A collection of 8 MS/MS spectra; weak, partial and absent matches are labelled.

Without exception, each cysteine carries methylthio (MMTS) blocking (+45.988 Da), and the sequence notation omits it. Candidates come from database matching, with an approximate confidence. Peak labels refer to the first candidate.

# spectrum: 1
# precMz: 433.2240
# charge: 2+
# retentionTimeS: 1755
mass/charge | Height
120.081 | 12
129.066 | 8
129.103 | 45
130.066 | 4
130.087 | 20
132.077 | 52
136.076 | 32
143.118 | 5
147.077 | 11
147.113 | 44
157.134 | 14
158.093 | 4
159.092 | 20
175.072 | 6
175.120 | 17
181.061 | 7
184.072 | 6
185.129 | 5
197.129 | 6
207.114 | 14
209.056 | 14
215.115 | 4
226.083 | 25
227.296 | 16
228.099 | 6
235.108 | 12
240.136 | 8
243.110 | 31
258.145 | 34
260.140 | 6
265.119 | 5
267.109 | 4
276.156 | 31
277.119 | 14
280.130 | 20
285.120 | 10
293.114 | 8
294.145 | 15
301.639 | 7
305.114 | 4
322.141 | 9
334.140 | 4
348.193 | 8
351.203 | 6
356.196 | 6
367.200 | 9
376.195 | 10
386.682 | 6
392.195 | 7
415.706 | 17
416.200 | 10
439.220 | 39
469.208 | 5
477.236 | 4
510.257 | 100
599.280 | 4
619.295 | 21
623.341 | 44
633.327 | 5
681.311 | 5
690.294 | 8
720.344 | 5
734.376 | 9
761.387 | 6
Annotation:
147.113	y1 +K
276.156	y2 +E
439.220	y3 +Y
510.257	y4 +A
623.341	y5 +I
243.110	b2 +NQ
356.196	b3 +I
129.103	y1-H2O
130.087	y1-NH3
258.145	y2-H2O
734.376	y6-NH3
367.200	y6-H2O^2
226.083	b2-NH3
215.115	a2
157.134	internal IA-CO
185.129	internal IA
207.114	internal AY-CO
235.108	internal AY
265.119	internal YE-CO
293.114	internal YE
348.193	internal IAY
477.236	internal IAYE
136.076	Imm-Y
Proposed sequence: NQIAYEK, high, 99%
Calculated monoisotopic mass: 864.4341 Da

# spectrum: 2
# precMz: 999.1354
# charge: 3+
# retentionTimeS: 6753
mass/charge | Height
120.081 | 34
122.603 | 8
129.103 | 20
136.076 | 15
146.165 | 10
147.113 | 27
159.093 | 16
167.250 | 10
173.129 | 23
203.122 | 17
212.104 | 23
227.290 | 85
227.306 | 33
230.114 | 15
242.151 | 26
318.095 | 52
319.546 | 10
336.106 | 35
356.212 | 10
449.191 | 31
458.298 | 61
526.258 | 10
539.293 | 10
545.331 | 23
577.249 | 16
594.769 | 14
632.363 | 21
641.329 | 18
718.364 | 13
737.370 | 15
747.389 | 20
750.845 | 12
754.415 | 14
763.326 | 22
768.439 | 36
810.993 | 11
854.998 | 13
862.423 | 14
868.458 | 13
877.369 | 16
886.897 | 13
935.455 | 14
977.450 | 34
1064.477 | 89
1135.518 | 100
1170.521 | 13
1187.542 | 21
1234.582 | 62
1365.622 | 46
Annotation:
147.113	y1 +K
458.298	y4 +PTL
545.331	y5 +S
632.363	y6 +S
747.389	y7 +D
862.423	y8 +D
977.450	y9 +D
1064.477	y10 +S
1135.518	y11 +A
1234.582	y12 +V
1365.622	y13 +M
336.106	b3 +CSV
449.191	b4 +L
577.249	b5 +Q
763.326	b6 +W
877.369	b7 +N
1187.542	b10 +PNV
129.103	y1-H2O
318.095	b3-H2O
1170.521	b10-NH3
212.104	internal NP
230.114	internal TQ
242.151	internal LQ
641.329	internal PNVTTQ
159.093	Imm-W
Proposed sequence: CSVLQWNPNVTTQIMVASDDDSSPTLK, high, 99%
Calculated monoisotopic mass: 2994.3773 Da

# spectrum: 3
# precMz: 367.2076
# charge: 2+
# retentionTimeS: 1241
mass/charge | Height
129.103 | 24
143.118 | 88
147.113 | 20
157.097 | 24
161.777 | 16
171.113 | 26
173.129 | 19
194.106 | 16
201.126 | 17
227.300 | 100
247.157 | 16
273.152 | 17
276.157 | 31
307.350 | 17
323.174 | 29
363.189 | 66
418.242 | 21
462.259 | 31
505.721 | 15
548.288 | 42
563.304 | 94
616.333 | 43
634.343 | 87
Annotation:
147.113	y1 +K
276.157	y2 +E
363.189	y3 +S
462.259	y4 +V
563.304	y5 +T
634.343	y6 +A
171.113	b2 +VA
129.103	y1-H2O
273.152	y5-H2O^2
616.333	y6-H2O
143.118	a2
173.129	internal TV-CO
201.126	internal TV
Proposed sequence: VATVSEK, high, 99%
Calculated monoisotopic mass: 732.4018 Da

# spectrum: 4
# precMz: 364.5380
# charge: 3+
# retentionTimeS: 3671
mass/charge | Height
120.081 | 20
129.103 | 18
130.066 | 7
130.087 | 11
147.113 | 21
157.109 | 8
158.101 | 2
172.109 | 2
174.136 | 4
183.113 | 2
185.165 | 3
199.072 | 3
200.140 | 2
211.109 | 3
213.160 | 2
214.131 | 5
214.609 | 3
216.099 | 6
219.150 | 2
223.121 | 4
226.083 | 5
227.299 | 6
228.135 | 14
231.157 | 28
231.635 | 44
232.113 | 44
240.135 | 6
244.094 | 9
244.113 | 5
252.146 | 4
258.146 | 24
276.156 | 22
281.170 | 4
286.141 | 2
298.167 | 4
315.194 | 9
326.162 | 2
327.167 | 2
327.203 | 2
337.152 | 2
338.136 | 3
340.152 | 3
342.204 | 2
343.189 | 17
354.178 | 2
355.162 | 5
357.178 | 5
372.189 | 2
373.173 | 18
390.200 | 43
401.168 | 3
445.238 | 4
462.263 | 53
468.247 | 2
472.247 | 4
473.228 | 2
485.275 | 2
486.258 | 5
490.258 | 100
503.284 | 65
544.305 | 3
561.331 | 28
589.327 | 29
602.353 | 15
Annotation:
147.113	y1 +K
276.156	y2 +E
390.200	y3 +N
503.284	y4 +L
252.146	y4^2
602.353	y5 +V
343.189	b2 +RW
490.258	b3 +F
589.327	b4 +V
129.103	y1-H2O
130.087	y1-NH3
258.146	y2-H2O
372.189	y3-H2O
373.173	y3-NH3
485.275	y4-H2O
486.258	y4-NH3
326.162	b2-NH3
472.247	b3-H2O
473.228	b3-NH3
315.194	a2
462.263	a3
561.331	a4
185.165	internal VL-CO
200.140	internal LN-CO
213.160	internal VL
216.099	internal NE-CO
226.083	internal NE-H2O
228.135	internal LN
244.094	internal NE
327.203	internal VLN
357.178	internal LNE
120.081	Imm-F
Proposed sequence: RWFVLNEK, high, 99%
Calculated monoisotopic mass: 1090.5924 Da

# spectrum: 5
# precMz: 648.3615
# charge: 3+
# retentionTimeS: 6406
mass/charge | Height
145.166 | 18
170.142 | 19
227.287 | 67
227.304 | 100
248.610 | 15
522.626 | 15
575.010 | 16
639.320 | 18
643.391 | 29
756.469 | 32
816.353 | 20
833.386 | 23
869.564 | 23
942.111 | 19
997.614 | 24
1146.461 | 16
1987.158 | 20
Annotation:
643.391	y5
756.469	y6 +L
869.564	y7 +L
997.614	y8 +Q
833.386	b8
816.353	b8-NH3
Proposed sequence: TPFTGNSQIQLLQNIIR, fairly high, 90%
Calculated monoisotopic mass: 1942.0636 Da

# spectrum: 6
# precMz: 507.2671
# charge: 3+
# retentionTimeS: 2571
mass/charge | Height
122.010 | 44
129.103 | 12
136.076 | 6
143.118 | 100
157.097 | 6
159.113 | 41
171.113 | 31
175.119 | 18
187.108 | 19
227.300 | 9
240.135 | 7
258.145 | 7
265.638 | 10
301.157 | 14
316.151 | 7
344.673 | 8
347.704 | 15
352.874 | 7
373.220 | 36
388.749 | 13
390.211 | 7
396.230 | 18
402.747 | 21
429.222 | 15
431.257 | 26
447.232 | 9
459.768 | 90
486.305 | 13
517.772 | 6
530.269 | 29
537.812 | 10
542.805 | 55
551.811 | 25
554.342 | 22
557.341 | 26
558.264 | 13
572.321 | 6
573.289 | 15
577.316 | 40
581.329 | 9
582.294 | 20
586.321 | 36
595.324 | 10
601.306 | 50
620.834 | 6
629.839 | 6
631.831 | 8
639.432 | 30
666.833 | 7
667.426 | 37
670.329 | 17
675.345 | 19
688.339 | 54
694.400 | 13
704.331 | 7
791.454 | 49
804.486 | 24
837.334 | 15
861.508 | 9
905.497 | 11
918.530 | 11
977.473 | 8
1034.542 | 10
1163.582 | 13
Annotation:
175.119	y1 +R
373.220	y3 +PT
486.305	y4 +I
557.341	y5 +A
694.400	y6 +H
347.704	y6^2
791.454	y7 +P
396.230	y7^2
905.497	y8 +N
1034.542	y9 +E
517.772	y9^2
1163.582	y10 +E
582.294	y10^2
631.831	y11^2 +V
675.345	y12^2 +S
171.113	b2 +AV
258.145	b3 +S
573.289	y10-H2O^2
666.833	y12-NH3^2
240.135	b3-H2O
143.118	a2
316.151	internal SVE
Proposed sequence: AVSVEENPHAIPTR, high, 99%
Calculated monoisotopic mass: 1518.7791 Da

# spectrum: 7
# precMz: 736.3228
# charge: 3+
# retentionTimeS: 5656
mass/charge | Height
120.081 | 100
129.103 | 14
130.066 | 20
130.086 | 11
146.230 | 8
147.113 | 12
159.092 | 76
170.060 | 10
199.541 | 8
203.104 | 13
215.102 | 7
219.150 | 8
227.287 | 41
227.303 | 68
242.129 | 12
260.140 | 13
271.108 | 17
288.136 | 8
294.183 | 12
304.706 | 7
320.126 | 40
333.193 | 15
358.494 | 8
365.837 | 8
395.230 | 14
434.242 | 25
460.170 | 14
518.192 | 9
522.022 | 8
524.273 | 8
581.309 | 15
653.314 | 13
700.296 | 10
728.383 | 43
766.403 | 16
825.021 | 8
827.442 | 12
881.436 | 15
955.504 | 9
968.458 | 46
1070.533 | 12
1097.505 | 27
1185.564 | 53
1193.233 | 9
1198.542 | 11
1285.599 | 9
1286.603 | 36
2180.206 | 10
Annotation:
147.113	y1 +K
294.183	y2 +F
395.230	y3 +T
524.273	y4 +E
653.314	y5 +E
766.403	y6 +I
881.436	y7 +D
968.458	y8 +S
1097.505	y9 +E
1198.542	y10 +T
320.126	b3 +GDF
129.103	y1-H2O
130.086	y1-NH3
120.081	Imm-F
Proposed sequence: GDFVDESSATTESDIEETFK, low, 50%; alternatively GDFVDESSATTESDLEETFK, low, 50%
I/L variants: identical fragment masses.

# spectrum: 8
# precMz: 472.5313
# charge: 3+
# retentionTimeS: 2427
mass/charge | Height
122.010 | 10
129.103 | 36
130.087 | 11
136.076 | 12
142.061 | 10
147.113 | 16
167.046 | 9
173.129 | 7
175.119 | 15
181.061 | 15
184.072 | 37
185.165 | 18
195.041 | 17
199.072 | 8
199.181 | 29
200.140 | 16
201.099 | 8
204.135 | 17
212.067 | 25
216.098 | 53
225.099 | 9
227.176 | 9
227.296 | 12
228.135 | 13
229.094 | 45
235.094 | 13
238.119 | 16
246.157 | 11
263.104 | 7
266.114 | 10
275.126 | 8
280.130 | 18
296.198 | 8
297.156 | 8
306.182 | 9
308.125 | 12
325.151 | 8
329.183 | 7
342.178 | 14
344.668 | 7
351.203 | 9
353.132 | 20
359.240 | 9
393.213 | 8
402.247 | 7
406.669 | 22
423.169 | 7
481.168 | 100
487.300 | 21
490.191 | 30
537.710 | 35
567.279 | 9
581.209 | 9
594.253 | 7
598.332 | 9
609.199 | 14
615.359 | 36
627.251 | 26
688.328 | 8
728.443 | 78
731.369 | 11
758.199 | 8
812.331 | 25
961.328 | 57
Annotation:
147.113	y1 +K
204.135	y2 +G
353.132	y3 +C
490.191	y4 +H
627.251	y5 +H
812.331	y7 +GQ
406.669	y7^2
961.328	y8 +C
481.168	y8^2
537.710	y9^2 +I
594.253	y10^2 +L
229.094	b2 +NN
342.178	b3 +L
129.103	y1-H2O
130.087	y1-NH3
212.067	b2-NH3
325.151	b3-NH3
201.099	a2
Proposed sequence: NNLICGQHHCGK, high, 99%
Calculated monoisotopic mass: 1414.5727 Da

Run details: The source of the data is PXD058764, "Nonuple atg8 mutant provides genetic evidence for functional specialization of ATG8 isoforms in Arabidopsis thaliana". This one is from Arabidopsis thaliana. The sample: strain: Col-0; material: seedlings, 7-day-old; extract: streptavidin pull-down of biotinylated proteins, on-bead trypsin digest. The protease here was trypsin. Fragment spectra were generated by HCD and measured on Orbitrap Exploris 480.